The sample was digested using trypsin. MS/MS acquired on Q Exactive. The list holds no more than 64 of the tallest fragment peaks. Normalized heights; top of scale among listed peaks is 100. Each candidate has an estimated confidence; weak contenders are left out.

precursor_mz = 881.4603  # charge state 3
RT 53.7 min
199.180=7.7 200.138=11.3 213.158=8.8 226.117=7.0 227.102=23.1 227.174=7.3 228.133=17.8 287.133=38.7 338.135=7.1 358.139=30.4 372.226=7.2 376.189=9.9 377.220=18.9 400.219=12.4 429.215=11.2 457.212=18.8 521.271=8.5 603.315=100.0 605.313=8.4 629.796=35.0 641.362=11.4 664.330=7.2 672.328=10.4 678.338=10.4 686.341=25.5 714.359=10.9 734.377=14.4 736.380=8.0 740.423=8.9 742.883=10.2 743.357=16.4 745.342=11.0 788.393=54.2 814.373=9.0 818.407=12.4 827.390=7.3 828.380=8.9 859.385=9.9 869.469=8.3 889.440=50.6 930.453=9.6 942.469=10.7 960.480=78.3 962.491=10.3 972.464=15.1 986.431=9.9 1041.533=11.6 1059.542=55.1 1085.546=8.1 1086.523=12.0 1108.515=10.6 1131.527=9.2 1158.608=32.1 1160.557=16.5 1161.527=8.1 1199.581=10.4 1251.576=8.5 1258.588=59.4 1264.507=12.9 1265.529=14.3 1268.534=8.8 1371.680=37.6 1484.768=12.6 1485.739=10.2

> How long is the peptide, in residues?
Number of residues: 25.

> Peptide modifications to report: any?
Modifications to report: none.

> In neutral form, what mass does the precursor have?
2641.359 Da, the result of (m/z minus 1.00728) times 3.

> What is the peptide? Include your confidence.
TANLSEEVNKGDILVVATGQPEMVK
How sure: 0.99
Runners-up: none in contention

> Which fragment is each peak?
  377.220 y3
  603.315 y5
  788.393 y7
  889.440 y8
  960.480 y9
  1059.542 y10
  1158.608 y11
  287.133 b3
  400.219 b4
  745.342 b7
  1086.523 b10
  1258.588 b12
  629.796 b12^2
  1371.680 b13
  686.341 b13^2
  1484.768 b14
  742.883 b14^2
  714.359 y6-NH3
  942.469 y9-H2O
  1041.533 y10-H2O
  521.271 y10-H2O^2
  734.377 b14-NH3^2
  372.226 a4
  199.180 int IL-CO
  200.138 int NL-CO
  213.158 int LV
  226.117 int QP
  227.102 int PE
  227.174 int IL
  228.133 int NL
  358.139 int PEM
  457.212 int PEMV

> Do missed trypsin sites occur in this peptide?
No cut occurred after K10, so the count is 1.

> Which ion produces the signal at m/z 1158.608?
The identity of the m/z 1158.608 peak is y11: the last 11 residues (VVATGQPEMVK), charge 1+.